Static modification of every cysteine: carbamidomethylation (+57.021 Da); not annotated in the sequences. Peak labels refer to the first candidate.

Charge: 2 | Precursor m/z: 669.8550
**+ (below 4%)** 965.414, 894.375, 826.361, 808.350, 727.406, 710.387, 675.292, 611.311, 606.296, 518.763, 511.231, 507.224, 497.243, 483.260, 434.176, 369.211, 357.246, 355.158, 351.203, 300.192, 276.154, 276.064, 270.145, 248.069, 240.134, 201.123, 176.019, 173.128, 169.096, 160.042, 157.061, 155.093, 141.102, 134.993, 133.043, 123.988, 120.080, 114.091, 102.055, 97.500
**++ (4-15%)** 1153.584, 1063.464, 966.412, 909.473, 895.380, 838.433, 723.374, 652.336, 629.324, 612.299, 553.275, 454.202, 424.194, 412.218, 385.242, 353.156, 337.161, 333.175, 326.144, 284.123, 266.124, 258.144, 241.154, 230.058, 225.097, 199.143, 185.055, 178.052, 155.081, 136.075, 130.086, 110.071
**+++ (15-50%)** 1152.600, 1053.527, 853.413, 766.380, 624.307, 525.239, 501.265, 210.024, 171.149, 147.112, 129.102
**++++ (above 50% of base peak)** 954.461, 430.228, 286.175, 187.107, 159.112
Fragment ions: y1 = 147.112, y2 = 276.154, y3 = 333.175, y4 = 430.228, y5 = 501.265, y6 = 629.324, y7 = 766.380, y8 = 853.413, y9 = 954.461, y10 = 1053.527, y11 = 1152.600, b2 = 187.107, b3 = 286.175, b4 = 385.242, b7 = 710.387, b8 = 838.433, b9 = 909.473, y1-H2O = 129.102, y1-NH3 = 130.086, y2-H2O = 258.144, y4-H2O = 412.218, y6-H2O = 611.311, y6-NH3 = 612.299, b2-H2O = 169.096, a2 = 159.112, a4 = 357.246, internal-PG = 155.081, internal-VV-CO = 171.149, internal-VT-CO = 173.128, internal-VV = 199.143, internal-VT = 201.123, internal-SH = 225.097, internal-HQ = 266.124, internal-PGE = 284.123, internal-VVT = 300.192, internal-TSH = 326.144, internal-HQA = 337.161, internal-SHQ = 353.156, internal-APGE = 355.158, internal-SHQA = 424.194, internal-TSHQ = 454.202, Imm-E = 102.055, Imm-H = 110.071
Shortlist:
#1 SVVVTSHQAPGEK	99%
Modified residues: none | Precursor error: +1.1 ppm | Cleavages seen: 11 of 12 | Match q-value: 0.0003 | Protein match: Zinc-alpha-2-glycoprotein (AZGP1, P25311) | Location: 208-220 | Precursor neutral mass: 1337.695 Da

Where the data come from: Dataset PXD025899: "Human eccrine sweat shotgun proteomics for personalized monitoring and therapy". Sample species: Homo sapiens. Sample details: material: eccrine sweat; clinical group: healthy. Protease for the digest: trypsin. Mass spectrometer: Q Exactive Plus. Where isotope peaks gave a fragment's charge, it was converted to its singly charged m/z.